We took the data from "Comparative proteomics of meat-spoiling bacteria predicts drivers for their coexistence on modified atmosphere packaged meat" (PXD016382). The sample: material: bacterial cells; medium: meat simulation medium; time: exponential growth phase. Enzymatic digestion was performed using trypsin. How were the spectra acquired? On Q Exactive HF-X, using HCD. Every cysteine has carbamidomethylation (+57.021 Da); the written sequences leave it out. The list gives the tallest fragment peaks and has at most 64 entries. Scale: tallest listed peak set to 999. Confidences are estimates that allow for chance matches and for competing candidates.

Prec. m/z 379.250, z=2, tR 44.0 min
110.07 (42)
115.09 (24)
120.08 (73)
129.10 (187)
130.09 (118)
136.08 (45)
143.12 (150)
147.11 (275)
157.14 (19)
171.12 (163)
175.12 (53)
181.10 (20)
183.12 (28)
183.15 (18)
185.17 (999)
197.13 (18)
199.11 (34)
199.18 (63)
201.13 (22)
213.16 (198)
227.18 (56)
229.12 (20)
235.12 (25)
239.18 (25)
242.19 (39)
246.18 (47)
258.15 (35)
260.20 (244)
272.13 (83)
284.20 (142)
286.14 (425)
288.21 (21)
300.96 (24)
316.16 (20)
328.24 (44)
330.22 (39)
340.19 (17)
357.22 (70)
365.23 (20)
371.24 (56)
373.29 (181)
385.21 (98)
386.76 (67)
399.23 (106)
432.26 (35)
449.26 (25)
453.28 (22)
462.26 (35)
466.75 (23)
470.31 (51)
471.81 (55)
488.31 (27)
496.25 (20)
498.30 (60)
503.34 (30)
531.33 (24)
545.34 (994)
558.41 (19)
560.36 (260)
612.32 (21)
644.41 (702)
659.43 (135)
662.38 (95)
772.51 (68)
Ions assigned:
m/z 185.17: a_2
m/z 545.34: y_5
m/z 644.41: y_6
m/z 286.14: GDL internal
m/z 147.11: y_1
m/z 260.20: y_2
m/z 213.16: b_2
m/z 129.10: y_1-H2O
m/z 373.29: y_3
m/z 130.09: y_1-NH3
m/z 399.23: GDLL internal
m/z 385.21: b_4
m/z 272.13: VGD internal
m/z 357.22: a_4
m/z 199.18: LL-CO internal
m/z 498.30: b_5
m/z 227.18: LL internal
m/z 470.31: y_4-H2O
m/z 242.19: a_3
m/z 488.31: y_4
m/z 201.13: DL-CO internal
m/z 229.12: DL internal
Assignment: IVGDLLK [confident, 99%]
PTMs: none; Formula: C35H64N8O10; Theoretical neutral mass: 756.4745 Da; Intensity explained: 70%; Cleavages seen: 6 of 6; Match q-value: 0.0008; Source protein: MazG nucleotide pyrophosphohydrolase domain-containing protein (RAK27_04195, A0AAW9JN55); Location: 71-77; Precursor neutral mass: 756.485 Da; Order not shown by the fragments: none